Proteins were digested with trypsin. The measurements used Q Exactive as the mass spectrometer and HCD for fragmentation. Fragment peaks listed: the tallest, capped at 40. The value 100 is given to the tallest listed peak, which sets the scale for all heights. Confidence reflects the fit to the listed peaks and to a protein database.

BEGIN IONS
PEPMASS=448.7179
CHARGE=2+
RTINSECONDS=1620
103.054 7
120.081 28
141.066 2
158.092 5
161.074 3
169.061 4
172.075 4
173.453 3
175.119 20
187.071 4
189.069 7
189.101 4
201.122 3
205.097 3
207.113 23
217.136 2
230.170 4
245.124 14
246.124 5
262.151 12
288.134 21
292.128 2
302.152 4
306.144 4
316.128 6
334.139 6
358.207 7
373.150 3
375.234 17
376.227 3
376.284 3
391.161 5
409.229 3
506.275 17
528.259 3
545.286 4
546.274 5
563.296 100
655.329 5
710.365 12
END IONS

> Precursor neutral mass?
Neutral mass = 2 × (m/z − 1.00728) = 895.421 Da.

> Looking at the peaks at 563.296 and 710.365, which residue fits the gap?
The gap equals 147.069 and corresponds to phenylalanine (F), which has a residue mass of 147.068.

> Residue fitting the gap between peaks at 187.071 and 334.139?
Observed difference: 147.068. Matching residue: phenylalanine (F). Residue mass: 147.068.

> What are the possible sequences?
[Acetyl]-GSFGMLSR
Match probability: 0.99
Runners-up: n/a

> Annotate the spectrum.
175.119 y1
262.151 y2
375.234 y3
506.275 y4
563.296 y5
710.365 y6
187.071 b2
334.139 b3
391.161 b4
158.092 y1-NH3
245.124 y2-NH3
358.207 y3-NH3
545.286 y5-H2O
546.274 y5-NH3
169.061 b2-H2O
316.128 b3-H2O
373.150 b4-H2O
306.144 a3
161.074 internal-GM-CO
189.069 internal-GM
201.122 internal-LS
205.097 internal-FG
292.128 internal-SFG
302.152 internal-GML
120.081 Imm-F

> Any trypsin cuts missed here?
The peptide contains none.

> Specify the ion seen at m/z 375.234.
The ion y3 gives the peak at m/z 375.234; it corresponds to the last 3 residues (LSR), charge 1+.

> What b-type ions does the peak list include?
b2, b3 and b4.

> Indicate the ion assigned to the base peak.
It is y5 at m/z 563.296: the last 5 residues (GMLSR), charge 1+.